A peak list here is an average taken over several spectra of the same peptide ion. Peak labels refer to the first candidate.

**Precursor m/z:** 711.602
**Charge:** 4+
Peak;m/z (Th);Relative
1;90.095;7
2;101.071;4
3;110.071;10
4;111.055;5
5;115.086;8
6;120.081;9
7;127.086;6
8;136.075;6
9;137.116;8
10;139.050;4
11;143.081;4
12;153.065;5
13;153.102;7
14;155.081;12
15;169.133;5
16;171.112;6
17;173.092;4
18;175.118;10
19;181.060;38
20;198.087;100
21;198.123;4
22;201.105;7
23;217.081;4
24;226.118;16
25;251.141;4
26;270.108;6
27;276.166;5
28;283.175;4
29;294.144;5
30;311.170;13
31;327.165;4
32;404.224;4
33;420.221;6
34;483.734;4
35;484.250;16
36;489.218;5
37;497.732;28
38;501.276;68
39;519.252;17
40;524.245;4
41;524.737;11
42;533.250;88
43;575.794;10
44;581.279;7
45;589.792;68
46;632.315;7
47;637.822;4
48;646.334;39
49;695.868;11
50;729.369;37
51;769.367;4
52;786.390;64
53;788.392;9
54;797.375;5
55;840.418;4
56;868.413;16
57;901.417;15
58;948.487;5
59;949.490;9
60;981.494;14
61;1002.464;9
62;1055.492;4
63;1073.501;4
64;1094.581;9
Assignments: [(501.276, "y4"), (786.390, "y7"), (729.369, "y6"), (484.250, "y4-NH3"), (901.417, "b8"), (175.118, "y1"), (1002.464, "y9"), (632.315, "y5"), (270.108, "internal-DGP"), (276.166, "y2"), (101.071, "imm(Q)"), (769.367, "y7-NH3"), (1073.501, "y10"), (251.141, "y4++"), (327.165, "internal-PQT"), (1055.492, "y10-H2O"), (404.224, "y3")]
Rank 1: NMIT(gg)GAAQMDGAILVVAATDGPMPQTR [90%]
Chemical formula: C118H199N35O40S3 | Bonds covered: 10 of 26 | Order not fixed by the main ion series: N1-Q8, M9-A17, T19-D20

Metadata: The sample is from Escherichia coli. Method used for fragmentation: HCD.